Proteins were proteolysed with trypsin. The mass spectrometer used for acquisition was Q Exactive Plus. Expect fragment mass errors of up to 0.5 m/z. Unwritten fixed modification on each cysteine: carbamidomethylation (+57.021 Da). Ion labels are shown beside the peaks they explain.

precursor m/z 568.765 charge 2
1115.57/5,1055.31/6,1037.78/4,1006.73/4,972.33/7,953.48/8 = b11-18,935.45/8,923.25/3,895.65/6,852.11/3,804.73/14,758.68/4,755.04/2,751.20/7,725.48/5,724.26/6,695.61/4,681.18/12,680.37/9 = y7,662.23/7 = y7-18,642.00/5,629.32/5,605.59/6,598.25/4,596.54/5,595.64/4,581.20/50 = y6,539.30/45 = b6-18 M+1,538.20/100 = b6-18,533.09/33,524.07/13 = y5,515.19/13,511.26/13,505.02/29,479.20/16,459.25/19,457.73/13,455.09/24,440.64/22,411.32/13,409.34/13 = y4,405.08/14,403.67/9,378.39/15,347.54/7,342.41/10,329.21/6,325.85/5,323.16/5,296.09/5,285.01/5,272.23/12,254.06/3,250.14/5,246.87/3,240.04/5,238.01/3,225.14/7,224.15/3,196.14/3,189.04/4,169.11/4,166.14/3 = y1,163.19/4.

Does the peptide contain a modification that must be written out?
No, there is none to report.

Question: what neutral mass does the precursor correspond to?
Neutral mass: 1135.515 Da; formula: (m/z − 1.00728) × 2.

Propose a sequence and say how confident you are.
#1 GLNTAVGDEGGF, probability 99%

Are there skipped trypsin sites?
Zero.

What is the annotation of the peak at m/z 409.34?
You are looking at y4 at m/z 409.34, which corresponds to the last 4 residues (EGGF), charge 1+.

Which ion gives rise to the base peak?
That's b6-18 at m/z 538.20, in other words the first 6 residues (GLNTAV), charge 1+ after loss of water.